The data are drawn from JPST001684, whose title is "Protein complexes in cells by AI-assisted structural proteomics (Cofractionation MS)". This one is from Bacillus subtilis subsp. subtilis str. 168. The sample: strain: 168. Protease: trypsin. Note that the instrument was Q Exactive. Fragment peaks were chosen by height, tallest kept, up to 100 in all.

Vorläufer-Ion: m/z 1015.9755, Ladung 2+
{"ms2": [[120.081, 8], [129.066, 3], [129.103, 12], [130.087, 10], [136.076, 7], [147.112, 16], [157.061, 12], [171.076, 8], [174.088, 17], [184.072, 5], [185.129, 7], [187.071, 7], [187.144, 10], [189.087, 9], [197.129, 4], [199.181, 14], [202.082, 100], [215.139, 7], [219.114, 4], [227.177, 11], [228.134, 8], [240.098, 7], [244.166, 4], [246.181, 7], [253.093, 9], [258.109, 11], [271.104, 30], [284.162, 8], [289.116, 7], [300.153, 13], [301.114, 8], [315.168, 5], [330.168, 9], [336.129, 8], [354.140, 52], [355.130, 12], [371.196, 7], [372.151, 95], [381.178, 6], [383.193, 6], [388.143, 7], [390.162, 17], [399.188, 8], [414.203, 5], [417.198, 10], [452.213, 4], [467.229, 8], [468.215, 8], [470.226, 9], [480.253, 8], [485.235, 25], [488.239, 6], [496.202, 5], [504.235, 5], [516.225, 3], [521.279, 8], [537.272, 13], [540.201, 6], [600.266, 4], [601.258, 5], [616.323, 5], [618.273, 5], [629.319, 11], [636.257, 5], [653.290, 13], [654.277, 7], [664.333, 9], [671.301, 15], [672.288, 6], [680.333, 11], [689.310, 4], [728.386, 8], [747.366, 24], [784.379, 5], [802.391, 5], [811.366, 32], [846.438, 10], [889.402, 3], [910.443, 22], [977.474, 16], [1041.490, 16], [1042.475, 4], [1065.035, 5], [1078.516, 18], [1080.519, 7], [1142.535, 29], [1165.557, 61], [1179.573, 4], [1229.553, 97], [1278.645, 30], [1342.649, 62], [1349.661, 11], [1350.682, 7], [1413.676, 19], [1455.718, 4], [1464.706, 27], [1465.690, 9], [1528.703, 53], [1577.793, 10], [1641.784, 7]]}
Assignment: NSSTIDALSTMVM(ox)EGSMIK, strong / NSSTIDALSTMVMEGSM(ox)IK, very weak
Monoisotopic mass: 2029.9370 Da
Precursor error: -0.3 ppm
Matched intensity: 69%
Cleavages seen: 13 of 18
Species: Bacillus subtilis
Precursor neutral mass: 2029.936 Da
Stretches of unproven order: N1-S2, E14-I18
What each peak is under the best match: 202.082 (b2) | 1229.553 (y11) | 372.151 (b4-18) | 1342.649 (y12) | 1165.557 (y11-64) | 1528.703 (y14) | 811.366 (y7) | 271.104 (b3-18) | 1278.645 (y12-64) | 1142.535 (y10) | 1464.706 (y14-64) | 485.235 (b5-18) | 747.366 (y7-64) | 910.443 (y8) | 1413.676 (y13) | 174.088 (a2) | 390.162 (b4) | 977.474 (y9-64) | 147.112 (y1) | 1041.490 (y9) | 671.301 (b7-18) | 300.153 (int. IDA) | 129.103 (y1-18) | 417.198 (int. STID) | 1577.793 (y15-64) | 846.438 (y8-64) | 130.087 (y1-17) | 187.144 (int. TI-28) | 330.168 (int. TID) | 664.333 (y6) | 189.087 (int. ST) | 171.076 (int. ST-18) | 185.129 (int. AL) | 1641.784 (y15) | 215.139 (int. TI) | 289.116 (b3) | 187.071 (int. DA) | 672.288 (b7-17) | 784.379 (b8-18) | 802.391 (b8) | 601.258 (b6-17) | 184.072 (b2-18) | 618.273 (b6) | 689.310 (b7) | 600.266 (b6-18) | 197.129 (int. TI-18)